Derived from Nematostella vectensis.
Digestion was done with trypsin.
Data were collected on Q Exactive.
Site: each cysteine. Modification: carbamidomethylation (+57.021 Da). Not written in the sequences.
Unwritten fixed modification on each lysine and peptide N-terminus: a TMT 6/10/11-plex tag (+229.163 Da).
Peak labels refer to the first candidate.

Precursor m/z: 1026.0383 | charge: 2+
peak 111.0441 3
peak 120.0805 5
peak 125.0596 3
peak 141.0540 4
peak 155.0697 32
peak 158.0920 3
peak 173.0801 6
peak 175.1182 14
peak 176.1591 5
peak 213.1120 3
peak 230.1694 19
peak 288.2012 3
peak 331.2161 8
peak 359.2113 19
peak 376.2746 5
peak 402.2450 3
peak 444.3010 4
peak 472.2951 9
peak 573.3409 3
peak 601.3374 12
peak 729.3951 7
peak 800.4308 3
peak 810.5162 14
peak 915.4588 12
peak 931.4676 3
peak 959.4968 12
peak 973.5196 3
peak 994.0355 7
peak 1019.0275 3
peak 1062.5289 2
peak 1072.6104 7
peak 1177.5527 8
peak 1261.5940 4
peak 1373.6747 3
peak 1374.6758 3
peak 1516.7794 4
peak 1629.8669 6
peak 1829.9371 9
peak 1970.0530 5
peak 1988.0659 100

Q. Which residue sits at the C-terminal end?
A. R, arginine.

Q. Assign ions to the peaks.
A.
  175.12 y1 +R
  288.20 y2 +L
  402.25 y3 +N
  359.21 b1 +E
  472.30 b2 +L
  601.34 b3 +E
  729.40 b4 +Q
  800.43 b5 +A
  915.46 b6 +D
  1062.53 b7 +F
  1177.55 b8 +D
  158.09 y1-NH3
  810.52 y7-CH4SO
  1072.61 y9-CH4SO
  1373.67 b10-CH4SO
  331.22 a1
  444.30 a2
  573.34 a3
  994.04 precursor-CH4SO++
  120.08 Imm-F
  230.17 whole tag
  1374.68 b10-CH4SO isotope

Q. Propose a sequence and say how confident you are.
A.
1. ELEQADFDM(ox)LLVNLR	secure

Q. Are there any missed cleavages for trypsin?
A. None present.

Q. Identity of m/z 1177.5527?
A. What appears at m/z 1177.5527 is b8, namely the first 8 residues (ELEQADFD), charge 1+.